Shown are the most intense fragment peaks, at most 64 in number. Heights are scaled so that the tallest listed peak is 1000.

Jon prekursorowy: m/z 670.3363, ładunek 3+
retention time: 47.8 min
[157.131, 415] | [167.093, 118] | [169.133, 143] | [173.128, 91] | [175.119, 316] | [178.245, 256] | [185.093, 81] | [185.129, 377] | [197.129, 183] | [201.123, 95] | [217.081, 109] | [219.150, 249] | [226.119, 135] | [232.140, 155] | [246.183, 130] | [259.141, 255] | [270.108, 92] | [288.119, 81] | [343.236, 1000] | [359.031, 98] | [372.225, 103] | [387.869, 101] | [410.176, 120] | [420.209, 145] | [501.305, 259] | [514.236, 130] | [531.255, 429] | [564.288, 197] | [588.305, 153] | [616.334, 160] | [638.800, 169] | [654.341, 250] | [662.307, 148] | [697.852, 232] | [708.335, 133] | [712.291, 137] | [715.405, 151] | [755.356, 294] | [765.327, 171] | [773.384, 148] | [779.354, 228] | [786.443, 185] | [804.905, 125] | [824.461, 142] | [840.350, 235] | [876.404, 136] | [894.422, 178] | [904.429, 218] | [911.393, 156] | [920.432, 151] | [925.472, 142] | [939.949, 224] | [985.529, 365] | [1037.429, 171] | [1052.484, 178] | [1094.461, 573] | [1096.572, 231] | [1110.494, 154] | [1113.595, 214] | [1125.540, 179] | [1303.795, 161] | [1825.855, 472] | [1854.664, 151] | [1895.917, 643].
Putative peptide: IADTVDSH(+57.02)QAQAVDGTPVK
Confidence: highly likely, 90%
Could also be: none close
Chemical formula: C84H137N25O32; Calculated mass: 2007.9861 Da; Matched intensity: 45%; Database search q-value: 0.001; Observed mass: 2007.987 Da
Interpreted peaks:
  246.18 y2
  343.24 y3
  501.31 y5
  616.33 y6
  715.41 y7
  786.44 y8
  985.53 y10
  1113.60 y11
  654.34 y12^2
  697.85 y13^2
  804.91 y15^2
  1895.92 y18
  185.13 b2
  1096.57 y11-NH3
  904.43 y17-NH3^2
  939.95 y18-NH3^2
  638.80 b12-H2O^2
  157.13 a2
  169.13 int(PV-CO)
  173.13 int(TV-CO)
  197.13 int(PV)
  201.12 int(TV)
  217.08 int(DT)
  270.11 int(ADT-H2O)
  288.12 int(ADT)

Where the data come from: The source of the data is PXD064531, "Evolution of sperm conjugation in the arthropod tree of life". Sample details: organism: Cuerna striata; material: spermatostyles (pooled from several males); extract: SDS-PAGE gel slice, in-gel tryptic digest; fraction: gel slice 2. The digestion used trypsin. Spectra from Orbitrap Fusion Lumos.